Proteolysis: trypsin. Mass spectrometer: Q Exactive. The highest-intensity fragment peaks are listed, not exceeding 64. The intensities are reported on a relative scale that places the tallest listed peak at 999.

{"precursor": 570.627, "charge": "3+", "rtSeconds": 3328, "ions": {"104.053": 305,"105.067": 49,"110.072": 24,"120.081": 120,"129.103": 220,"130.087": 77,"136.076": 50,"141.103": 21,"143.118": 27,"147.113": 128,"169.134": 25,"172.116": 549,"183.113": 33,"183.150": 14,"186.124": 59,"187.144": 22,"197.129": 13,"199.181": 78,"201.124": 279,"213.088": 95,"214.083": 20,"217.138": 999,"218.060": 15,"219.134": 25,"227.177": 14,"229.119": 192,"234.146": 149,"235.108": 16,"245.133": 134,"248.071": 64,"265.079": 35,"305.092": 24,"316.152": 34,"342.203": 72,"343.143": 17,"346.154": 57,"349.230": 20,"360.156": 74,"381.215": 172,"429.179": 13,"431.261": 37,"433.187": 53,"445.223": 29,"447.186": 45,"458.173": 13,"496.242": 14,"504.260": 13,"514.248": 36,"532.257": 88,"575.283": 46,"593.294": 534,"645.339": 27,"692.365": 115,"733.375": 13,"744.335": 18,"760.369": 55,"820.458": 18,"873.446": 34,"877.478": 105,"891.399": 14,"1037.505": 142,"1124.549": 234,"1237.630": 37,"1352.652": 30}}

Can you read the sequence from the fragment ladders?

The precursor at m/z 570.627, charge 3+, has a neutral mass of 1708.859 Da.

For the y series, read from the C-terminus and start from water plus a proton (19.018):
y1 147.113: +128.095 = K
y2 234.146: +87.033 = S
y3 381.215: +147.069 = F
y4 496.242: +115.027 = D
y5 593.294: +97.052 = P
y6 692.365: +99.071 = V
y7 820.458: +128.093 = K
y8 877.478: +57.020 = G
y9 1037.505: +160.027 = C(+57.02)
y10 1124.549: +87.044 = S
y11 1237.630: +113.081 = L/I
y12 1352.652: +115.022 = D
Between the last y ion and the whole peptide (MH+): 357.21 = residues not identified by this step

Putting the steps together: <357.21>DLSC(+57.02)GKVPDFSK. This is not a full sequence. L = Leu or Ile.

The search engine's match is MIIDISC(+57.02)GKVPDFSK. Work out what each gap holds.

MII weighs 357.209, for the gap of 357.21.
Calculated mass 1708.853 Da; observed 1708.859 Da.

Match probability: 99%
Peak labels: 217.138 [a2], 593.294 [y5], 104.053 [immonium M], 201.124 [IS internal], 1124.549 [y10], 129.103 [y1-H2O], 229.119 [ID internal], 381.215 [y3], 234.146 [y2], 1037.505 [y9], 245.133 [b2], 147.113 [y1], 120.081 [immonium F], 692.365 [y6], 877.478 [y8], 213.088 [PD internal], 199.181 [II-CO internal], 130.087 [y1-NH3], 360.156 [PDF internal], 342.203 [IID internal], 248.071 [SC(+57.02) internal], 186.124 [GK internal], 346.154 [C(+57.02)GK internal], 433.187 [SC(+57.02)GK internal], 575.283 [y5-H2O], 447.186 [PDFS internal], 1237.630 [y11], 316.152 [DIS internal], 183.113 [IS-H2O internal], 1352.652 [y12], 445.223 [C(+57.02)GKV internal], 169.134 [VP-CO internal], 305.092 [SC(+57.02)G internal], 820.458 [y7], 235.108 [FS internal], 218.060 [C(+57.02)G internal], 227.177 [II internal], 496.242 [y4], 197.129 [VP internal], 733.375 [y13(2+)]